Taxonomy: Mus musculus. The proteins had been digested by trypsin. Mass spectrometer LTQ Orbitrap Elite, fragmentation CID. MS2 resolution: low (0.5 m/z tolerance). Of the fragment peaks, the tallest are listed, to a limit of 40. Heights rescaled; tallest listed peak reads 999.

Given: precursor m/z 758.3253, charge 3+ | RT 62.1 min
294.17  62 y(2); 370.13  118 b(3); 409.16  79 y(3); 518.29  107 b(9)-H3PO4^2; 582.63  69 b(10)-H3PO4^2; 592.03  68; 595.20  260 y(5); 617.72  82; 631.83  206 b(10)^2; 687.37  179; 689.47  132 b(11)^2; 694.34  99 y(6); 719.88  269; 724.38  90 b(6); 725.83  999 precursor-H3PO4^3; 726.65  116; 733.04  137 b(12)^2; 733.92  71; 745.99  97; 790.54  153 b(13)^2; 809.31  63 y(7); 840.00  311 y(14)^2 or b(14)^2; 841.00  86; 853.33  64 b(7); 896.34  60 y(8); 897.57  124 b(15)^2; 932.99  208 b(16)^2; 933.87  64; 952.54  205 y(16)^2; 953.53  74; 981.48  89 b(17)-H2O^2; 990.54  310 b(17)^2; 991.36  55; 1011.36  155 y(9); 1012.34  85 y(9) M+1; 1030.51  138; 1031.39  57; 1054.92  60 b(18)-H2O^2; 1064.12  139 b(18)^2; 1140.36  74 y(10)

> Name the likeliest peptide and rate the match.
* RNVPQEES(+79.97)LEDSDVDADFK - secure, 99%

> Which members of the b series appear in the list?
b3, b6, b7, b10, b11, b12, b13, b15, b16, b17 and b18.

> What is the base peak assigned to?
The ion precursor-H3PO4^3 accounts for m/z 725.83: the whole peptide after loss of phosphoric acid.